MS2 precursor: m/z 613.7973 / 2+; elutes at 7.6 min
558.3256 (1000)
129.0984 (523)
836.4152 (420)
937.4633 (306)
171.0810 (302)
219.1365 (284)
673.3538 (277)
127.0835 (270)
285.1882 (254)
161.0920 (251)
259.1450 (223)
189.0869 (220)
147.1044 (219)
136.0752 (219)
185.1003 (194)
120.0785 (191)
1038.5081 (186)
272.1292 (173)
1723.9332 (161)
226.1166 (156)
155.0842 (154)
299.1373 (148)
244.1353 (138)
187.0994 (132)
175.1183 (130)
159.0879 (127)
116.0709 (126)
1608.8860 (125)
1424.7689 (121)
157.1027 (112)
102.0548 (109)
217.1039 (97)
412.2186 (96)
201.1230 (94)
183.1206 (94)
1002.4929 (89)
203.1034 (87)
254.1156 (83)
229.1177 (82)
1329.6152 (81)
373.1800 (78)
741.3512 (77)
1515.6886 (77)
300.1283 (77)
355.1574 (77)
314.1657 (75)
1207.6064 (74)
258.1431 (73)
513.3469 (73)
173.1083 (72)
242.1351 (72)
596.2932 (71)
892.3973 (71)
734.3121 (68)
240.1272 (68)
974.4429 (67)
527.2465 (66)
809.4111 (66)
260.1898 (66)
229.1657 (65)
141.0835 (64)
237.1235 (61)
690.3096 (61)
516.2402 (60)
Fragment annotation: 558.3256: y5, 673.3538: y6, 836.4152: y7, 937.4633: y8, 1038.5081: y9, 189.0869: b2, 161.0920: a2, 299.1373: internal PSN, 412.2186: internal PSNI, 136.0752: immonium Y
Interpretation: TSTTYDPSNIK, probability 99%
Chemical formula: C52H83N13O21; Monoisotopic mass: 1225.5826 Da; Error: -2.1 ppm; Observed mass: 1225.580 Da; Residues whose order the peaks leave open: T1-S2, P7-K11

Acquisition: Peptides were produced with trypsin as the protease.